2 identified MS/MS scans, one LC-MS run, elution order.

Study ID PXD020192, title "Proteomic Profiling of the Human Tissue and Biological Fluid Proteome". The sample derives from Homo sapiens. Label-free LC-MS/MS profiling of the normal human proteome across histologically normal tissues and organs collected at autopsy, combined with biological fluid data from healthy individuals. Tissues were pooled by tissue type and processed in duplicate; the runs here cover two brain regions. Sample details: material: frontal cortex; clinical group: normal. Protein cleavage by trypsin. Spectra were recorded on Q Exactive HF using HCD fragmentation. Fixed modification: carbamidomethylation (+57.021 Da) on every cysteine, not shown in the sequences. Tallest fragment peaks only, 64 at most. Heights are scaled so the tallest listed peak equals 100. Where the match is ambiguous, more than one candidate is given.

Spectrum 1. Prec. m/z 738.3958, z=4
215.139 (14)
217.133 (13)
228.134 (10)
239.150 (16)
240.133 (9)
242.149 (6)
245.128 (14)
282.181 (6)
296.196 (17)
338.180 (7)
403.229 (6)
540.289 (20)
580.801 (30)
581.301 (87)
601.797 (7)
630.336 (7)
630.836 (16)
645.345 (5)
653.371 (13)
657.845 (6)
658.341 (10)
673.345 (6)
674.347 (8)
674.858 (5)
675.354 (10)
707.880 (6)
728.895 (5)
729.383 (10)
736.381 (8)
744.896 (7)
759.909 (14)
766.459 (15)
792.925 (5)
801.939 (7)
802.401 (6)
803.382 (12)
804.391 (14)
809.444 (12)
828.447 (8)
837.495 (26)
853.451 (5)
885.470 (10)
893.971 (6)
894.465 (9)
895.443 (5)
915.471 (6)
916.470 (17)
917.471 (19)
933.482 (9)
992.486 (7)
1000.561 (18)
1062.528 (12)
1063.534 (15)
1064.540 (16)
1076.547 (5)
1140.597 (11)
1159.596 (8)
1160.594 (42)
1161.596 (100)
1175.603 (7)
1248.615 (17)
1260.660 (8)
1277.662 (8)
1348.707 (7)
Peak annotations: 403.229 [y3 +QQK]; 540.289 [y4 +H]; 653.371 [y5 +L]; 766.459 [y6 +L]; 837.495 [y7 +A]; 1000.561 [y8 +Y]; 1277.662 [y10 +NY]; 1348.707 [y11 +A]; 674.858 [y11++]; 759.909 [y13++ +GI]; 809.444 [y14++ +V]; 744.896 [b13++]; 893.971 [b16++ +IAN]; 239.150 [b2-H2O]; 240.133 [b2-NH3]; 601.797 [b10-NH3++]; 657.845 [b11-H2O++]; 658.341 [b11-NH3++]; 707.880 [b12-NH3++]; 736.381 [b13-NH3++]; 792.925 [b14-NH3++]; 828.447 [b15-NH3++]; 885.470 [b16-NH3++]; 1140.597 [b20-NH3++]; 242.149 [GIA internal]; 675.354 [y11++ isotope]
First choice: QKHPDKDLEQLVGIANYYALLHQQK at M+1 (98%)
Monoisotopic mass: 2948.5508 Da; Protein: Sodium/calcium exchanger 2 (SLC8A2, Q9UPR5)

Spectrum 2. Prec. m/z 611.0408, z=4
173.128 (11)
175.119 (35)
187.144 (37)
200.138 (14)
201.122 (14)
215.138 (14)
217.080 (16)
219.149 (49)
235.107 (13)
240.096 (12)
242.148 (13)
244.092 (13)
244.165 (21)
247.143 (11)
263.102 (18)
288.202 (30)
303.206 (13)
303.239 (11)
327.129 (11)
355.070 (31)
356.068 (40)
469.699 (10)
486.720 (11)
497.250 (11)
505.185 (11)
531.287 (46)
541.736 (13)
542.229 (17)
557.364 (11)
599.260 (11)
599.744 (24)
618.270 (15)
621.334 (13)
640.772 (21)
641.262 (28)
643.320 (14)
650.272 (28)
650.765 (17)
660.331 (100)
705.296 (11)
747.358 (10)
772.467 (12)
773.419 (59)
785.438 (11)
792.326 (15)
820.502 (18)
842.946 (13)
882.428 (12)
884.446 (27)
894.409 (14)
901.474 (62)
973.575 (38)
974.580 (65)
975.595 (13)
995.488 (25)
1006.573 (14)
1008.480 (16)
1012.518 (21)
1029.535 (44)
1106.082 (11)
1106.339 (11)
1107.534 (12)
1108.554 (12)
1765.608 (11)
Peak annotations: 175.119 [y1 +R]; 288.202 [y2 +L]; 531.287 [y4 +NE]; 660.331 [y5 +E]; 773.419 [y6 +L]; 901.474 [y7 +Q]; 1029.535 [y8 +Q]; 505.185 [b4]; 618.270 [b5 +L]; 705.296 [b6 +S]; 792.326 [b7 +S]; 542.229 [b9++ +YQ]; 599.744 [b10++ +D]; 650.272 [b11++ +T]; 884.446 [y7-NH3]; 1012.518 [y8-NH3]; 244.092 [b4-H2O++]; 641.262 [b11-H2O++]; 173.128 [LS-CO internal]; 187.144 [TI-CO internal]; 201.122 [LS internal]; 215.138 [TI internal]; 217.080 [DT internal]; 242.148 [IQ internal]
First choice: HN[Deamidated]HDLSSYQDTIQQLENELR (95%)
Monoisotopic mass: 2440.1255 Da; Mass error: +3.5 ppm; Protein: Neurofilament medium polypeptide (NEFM, P07197)